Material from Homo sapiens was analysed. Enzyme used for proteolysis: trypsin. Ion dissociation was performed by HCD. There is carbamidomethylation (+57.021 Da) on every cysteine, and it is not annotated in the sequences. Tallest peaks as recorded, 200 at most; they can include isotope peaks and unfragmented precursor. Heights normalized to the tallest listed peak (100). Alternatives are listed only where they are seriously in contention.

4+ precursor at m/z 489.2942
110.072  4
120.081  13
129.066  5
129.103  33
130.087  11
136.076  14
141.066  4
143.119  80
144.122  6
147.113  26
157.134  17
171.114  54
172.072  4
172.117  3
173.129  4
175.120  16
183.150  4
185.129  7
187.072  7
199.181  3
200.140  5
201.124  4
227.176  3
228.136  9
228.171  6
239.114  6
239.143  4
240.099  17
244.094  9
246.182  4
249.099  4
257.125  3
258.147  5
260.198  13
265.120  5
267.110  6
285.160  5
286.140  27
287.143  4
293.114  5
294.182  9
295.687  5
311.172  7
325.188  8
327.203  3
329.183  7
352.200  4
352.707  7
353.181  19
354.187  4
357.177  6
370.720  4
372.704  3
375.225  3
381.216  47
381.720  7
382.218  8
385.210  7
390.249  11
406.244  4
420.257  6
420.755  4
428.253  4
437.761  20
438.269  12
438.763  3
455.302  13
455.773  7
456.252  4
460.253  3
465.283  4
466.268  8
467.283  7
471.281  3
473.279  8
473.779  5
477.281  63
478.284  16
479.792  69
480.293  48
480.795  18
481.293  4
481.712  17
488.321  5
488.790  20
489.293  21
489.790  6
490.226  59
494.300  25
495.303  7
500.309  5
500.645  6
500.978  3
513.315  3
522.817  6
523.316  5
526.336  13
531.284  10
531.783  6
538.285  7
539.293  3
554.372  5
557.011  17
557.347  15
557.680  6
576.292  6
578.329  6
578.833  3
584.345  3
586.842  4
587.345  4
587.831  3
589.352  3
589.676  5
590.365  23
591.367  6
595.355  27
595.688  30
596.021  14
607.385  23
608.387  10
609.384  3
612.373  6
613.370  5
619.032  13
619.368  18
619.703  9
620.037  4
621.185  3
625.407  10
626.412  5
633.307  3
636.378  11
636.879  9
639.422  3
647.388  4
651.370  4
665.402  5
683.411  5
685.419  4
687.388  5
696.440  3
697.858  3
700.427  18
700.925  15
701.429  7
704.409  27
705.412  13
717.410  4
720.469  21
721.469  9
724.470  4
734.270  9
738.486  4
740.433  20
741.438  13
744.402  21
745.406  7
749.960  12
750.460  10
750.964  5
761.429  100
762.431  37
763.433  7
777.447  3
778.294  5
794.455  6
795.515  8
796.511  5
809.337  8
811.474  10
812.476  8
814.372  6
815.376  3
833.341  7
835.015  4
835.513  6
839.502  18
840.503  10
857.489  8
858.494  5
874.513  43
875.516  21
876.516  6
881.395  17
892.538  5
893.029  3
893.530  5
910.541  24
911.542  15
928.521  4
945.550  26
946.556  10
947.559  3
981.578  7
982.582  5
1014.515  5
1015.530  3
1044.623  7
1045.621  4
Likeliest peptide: VADGLVKVQVALGNISSKR, 99%
Error: +5.4 ppm | Intensity explained: 56% | Bonds covered: 16 of 18 | Precursor neutral mass: 1953.148 Da | Residues the ladder does not order: G4-L5, S17-K18
What each peak is: 175.120 (y1); 390.249 (y3); 477.281 (y4); 239.143 (y4(2+)); 590.365 (y5); 295.687 (y5(2+)); 704.409 (y6); 352.707 (y6(2+)); 761.429 (y7); 381.216 (y7(2+)); 874.513 (y8); 437.761 (y8(2+)); 945.550 (y9); 473.279 (y9(2+)); 1044.623 (y10); 522.817 (y10(2+)); 586.842 (y11(2+)); 636.378 (y12(2+)); 700.427 (y13(2+)); 467.283 (y13(3+)); 749.960 (y14(2+)); 500.309 (y14(3+)); 835.015 (y16(2+)); 557.011 (y16(3+)); 595.355 (y17(3+)); 619.032 (y18(3+)); 171.114 (b2); 286.140 (b3); 456.252 (b5); 683.411 (b7); 910.541 (b9); 455.773 (b9(2+)); 460.253 (y4-17); 687.388 (y6-17); 744.402 (y7-17); 372.704 (y7-17(2+)); 857.489 (y8-17); 928.521 (y9-17); 578.329 (y11-17(2+)); 665.402 (b7-18); 143.119 (a2); 258.147 (a3); 428.253 (a5); 489.293 (precursor(4+)); 157.134 (int AL-28); 172.072 (int GN); 173.129 (int IS-28); 185.129 (int AL); 187.072 (int AD); 200.140 (int VQ-28); 201.124 (int IS); 228.136 (int VQ); 228.171 (int VK); 244.094 (int ADG); 327.203 (int VQV); 357.177 (int ADGL); 385.210 (int DGLV); 455.302 (int VKVQ); 144.122 (a2 isotope); 172.117 (b2 isotope); 287.143 (b3 isotope); 381.720 (y7(2+) isotope); 473.779 (y9(2+) isotope); 478.284 (y4 isotope); 500.645 (y14(3+) isotope); 500.978 (y14(3+) 2nd isotope); 523.316 (y10(2+) isotope); 557.347 (y16(3+) isotope); 557.680 (y16(3+) 2nd isotope); 578.833 (y11-17(2+) isotope); 587.345 (y11(2+) isotope); 591.367 (y5 isotope); 595.688 (y17(3+) isotope); 596.021 (y17(3+) 2nd isotope); 619.368 (y18(3+) isotope); 619.703 (y18(3+) 2nd isotope); 620.037 (y18(3+) 3rd isotope); 636.879 (y12(2+) isotope); 700.925 (y13(2+) isotope); 701.429 (y13(2+) 2nd isotope); 705.412 (y6 isotope); 745.406 (y7-17 isotope); 750.460 (y14(2+) isotope); 750.964 (y14(2+) 2nd isotope); 762.431 (y7 isotope); 763.433 (y7 2nd isotope); 835.513 (y16(2+) isotope); 858.494 (y8-17 isotope); 875.516 (y8 isotope); 876.516 (y8 2nd isotope); 911.542 (b9 isotope); 946.556 (y9 isotope); 947.559 (y9 2nd isotope); 1045.621 (y10 isotope)